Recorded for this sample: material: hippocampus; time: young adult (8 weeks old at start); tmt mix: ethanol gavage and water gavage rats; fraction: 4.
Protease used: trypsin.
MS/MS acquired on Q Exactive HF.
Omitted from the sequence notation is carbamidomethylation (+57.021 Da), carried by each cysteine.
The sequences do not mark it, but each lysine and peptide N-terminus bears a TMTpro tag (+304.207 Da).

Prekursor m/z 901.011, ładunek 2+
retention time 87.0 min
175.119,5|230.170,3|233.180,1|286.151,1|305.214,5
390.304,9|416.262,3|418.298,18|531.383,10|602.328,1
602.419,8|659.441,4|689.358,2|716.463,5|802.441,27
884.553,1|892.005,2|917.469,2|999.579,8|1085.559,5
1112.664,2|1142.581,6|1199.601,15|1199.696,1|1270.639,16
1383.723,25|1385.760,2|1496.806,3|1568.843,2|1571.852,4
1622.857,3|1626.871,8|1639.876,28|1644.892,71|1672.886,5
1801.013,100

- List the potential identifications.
  ILAGGPADLSGELQR
Confidence: 0.99

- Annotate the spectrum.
  175.119: y1; 286.151: y2-NH3; 305.214: intact tag; 390.304: a1; 416.262: y3; 418.298: b1; 531.383: b2; 602.328: y5; 602.419: b3; 659.441: b4; 689.358: y6; 716.463: b5; 802.441: y7; 884.553: b7; 892.005: p-H2O++; 917.469: y8; 999.579: b8; 1085.559: y10; 1112.664: b9; 1142.581: y11; 1199.601: y12; 1199.696: b10; 1270.639: y13; 1383.723: y14; 1385.760: b12; 1801.013: p

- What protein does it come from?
  Disks large homolog 2 (Dlg2, Q63622), residues 449 to 463.

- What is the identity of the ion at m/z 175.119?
  The signal at m/z 175.119 is annotated y1: the last residue (R), charge 1+.

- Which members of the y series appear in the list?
  y1, y3, y5, y6, y7, y8, y10, y11, y12, y13 and y14.

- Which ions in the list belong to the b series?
  b1, b2, b3, b4, b5, b7, b8, b9, b10 and b12.